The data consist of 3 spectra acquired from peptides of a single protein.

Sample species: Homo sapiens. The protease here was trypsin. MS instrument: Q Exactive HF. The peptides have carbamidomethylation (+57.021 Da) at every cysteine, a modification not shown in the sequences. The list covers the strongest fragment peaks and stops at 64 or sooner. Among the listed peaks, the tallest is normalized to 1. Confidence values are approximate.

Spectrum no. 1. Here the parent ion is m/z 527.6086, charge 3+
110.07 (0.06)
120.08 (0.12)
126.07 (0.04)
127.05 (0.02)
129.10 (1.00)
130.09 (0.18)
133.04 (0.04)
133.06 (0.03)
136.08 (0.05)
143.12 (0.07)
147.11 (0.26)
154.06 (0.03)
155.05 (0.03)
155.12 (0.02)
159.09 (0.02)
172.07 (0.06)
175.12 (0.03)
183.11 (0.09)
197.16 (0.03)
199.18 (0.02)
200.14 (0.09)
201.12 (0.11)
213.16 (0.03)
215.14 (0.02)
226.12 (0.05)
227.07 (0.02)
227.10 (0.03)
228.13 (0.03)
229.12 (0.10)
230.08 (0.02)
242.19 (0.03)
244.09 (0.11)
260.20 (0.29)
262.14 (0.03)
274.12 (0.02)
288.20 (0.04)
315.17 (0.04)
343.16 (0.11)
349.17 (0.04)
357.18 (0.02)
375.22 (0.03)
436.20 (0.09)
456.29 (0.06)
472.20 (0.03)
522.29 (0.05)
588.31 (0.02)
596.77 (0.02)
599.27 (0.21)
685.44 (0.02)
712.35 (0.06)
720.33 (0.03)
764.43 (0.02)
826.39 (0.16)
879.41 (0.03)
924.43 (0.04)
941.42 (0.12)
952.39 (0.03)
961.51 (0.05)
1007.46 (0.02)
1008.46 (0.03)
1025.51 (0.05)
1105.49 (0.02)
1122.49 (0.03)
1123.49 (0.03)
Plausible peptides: {"AKDQLTCNKFDLK": "secure"}
Peaks accounted for:
120.08  imm. F
129.10  y1-H2O
130.09  y1-NH3
133.04  imm. C(cam)
147.11  y1
183.11  b2-NH3
200.14  b2
242.19  y2-H2O
260.20  y2
315.17  b3
357.18  int(DQL)
375.22  y3
522.29  y4
764.43  y6
1025.51  y8

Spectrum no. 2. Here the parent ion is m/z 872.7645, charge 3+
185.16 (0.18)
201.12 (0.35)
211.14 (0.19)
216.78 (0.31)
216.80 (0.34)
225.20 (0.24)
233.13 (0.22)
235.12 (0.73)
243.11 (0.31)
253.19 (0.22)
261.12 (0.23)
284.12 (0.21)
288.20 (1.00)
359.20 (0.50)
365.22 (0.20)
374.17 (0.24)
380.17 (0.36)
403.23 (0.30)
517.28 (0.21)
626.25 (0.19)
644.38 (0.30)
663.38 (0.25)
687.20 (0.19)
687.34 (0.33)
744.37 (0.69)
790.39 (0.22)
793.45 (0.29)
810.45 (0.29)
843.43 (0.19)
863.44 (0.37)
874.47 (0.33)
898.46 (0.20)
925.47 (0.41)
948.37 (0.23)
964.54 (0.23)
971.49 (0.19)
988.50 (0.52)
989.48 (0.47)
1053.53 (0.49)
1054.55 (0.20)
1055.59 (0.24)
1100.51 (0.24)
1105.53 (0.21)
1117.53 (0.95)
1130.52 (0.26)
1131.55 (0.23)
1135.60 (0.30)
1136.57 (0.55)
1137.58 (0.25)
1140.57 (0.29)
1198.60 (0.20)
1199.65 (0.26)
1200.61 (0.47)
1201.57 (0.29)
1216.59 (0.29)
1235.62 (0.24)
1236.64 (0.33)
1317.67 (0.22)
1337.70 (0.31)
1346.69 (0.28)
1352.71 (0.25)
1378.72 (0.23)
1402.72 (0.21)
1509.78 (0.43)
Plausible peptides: {"KGICVADPFEVTVM[+15.9949]QDFFIDLR": "secure"}
Peaks accounted for:
284.12  int(ADP)
288.20  y2
403.23  y3
663.38  y5
744.37  b7
810.45  y6
925.47  y7
988.50  b9
1053.53  y8
1100.51  b10-NH3
1117.53  b10
1136.57  y9-CH4SO
1198.60  b11-H2O
1216.59  b11

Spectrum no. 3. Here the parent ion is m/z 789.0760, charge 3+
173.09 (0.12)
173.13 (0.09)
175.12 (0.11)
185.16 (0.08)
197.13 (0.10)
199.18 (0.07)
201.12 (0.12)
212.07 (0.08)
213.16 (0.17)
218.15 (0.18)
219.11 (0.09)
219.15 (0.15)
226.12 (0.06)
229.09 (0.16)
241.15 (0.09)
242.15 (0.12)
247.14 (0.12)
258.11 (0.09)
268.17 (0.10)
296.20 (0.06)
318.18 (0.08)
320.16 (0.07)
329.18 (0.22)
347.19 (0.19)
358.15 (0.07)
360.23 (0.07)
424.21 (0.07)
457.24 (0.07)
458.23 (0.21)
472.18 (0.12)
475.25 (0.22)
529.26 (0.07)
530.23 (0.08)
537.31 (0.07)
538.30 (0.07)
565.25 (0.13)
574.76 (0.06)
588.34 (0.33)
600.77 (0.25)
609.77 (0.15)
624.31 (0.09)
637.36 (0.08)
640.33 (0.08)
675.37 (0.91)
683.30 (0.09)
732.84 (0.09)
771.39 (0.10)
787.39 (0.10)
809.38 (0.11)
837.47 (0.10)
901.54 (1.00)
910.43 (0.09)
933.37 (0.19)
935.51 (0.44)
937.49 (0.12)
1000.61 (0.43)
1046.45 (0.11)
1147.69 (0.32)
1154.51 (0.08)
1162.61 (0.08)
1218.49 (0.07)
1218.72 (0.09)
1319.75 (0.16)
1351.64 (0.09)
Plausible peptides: {"NNNEKDM[+15.9949]ALTAFVLISLQEAK": "secure"}
Peaks accounted for:
173.09  int(TA)
185.16  int(VL-CO)
201.12  y2-NH3
212.07  b2-NH3
213.16  int(VL)
218.15  y2
219.11  int(AF)
219.15  int(FV-CO)
229.09  b2
242.15  int(LQ)
247.14  int(FV)
258.11  int(QE)
318.18  int(AFV)
320.16  int(TAF)
329.18  y3-H2O
347.19  y3
358.15  b6^2+
360.23  int(FVL)
457.24  y4-H2O
458.23  y4-NH3
472.18  b4
475.25  y4
565.25  b10-H2O^2+
588.34  y5
600.77  b11-H2O^2+
609.77  b11^2+
675.37  y6
683.30  b12^2+
732.84  b13^2+
901.54  y8
933.37  b8
1000.61  y9
1046.45  b9
1147.69  y10
1218.72  y11
1319.75  y12

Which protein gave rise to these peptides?
Complement C3 (C3, P01024).